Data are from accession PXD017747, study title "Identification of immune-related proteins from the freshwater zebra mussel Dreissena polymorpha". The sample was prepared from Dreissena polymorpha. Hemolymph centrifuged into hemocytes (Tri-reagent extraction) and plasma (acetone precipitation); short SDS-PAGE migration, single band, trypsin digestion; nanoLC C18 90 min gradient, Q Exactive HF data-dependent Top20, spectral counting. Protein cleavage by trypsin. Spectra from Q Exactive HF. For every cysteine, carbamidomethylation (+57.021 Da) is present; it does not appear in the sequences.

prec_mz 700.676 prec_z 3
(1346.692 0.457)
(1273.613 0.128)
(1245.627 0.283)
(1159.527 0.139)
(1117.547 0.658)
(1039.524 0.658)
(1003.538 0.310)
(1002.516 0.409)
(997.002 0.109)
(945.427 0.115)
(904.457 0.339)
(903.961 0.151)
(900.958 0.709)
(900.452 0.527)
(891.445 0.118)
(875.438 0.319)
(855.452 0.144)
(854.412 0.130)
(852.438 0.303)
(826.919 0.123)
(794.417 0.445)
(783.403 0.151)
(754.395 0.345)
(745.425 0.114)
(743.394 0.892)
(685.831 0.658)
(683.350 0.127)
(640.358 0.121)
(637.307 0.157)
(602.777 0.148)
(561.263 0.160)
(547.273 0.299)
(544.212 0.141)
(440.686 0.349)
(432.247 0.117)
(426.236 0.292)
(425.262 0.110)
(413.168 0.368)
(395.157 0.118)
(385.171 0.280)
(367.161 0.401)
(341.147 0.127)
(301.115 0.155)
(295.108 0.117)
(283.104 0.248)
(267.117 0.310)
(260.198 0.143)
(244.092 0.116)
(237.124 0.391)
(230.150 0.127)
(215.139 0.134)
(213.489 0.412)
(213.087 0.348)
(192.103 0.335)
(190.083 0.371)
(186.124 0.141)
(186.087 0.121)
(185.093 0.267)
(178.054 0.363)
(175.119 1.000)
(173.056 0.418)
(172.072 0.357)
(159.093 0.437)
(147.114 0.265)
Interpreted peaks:
  175.12 y1
  425.26 y3
  640.36 y5
  754.40 y6
  855.45 y7
  1002.52 y8
  1117.55 y9
  1245.63 y10
  1346.69 y11
  794.42 y14^2
  900.45 y16^2
  173.06 b2
  301.12 b3
  891.45 y16-H2O^2
  283.10 b3-H2O
  244.09 DAG internal
  341.15 QPD internal
  900.96 y16^2 isotope
ID: DGQPDAGLTKDFTNSQLHR
Confidence in the match: 99%
From protein: RRM domain-containing protein (DPMN_081978, A0A9D4BIB9) | Residues: 536-554 | Taxon: Dreissena polymorpha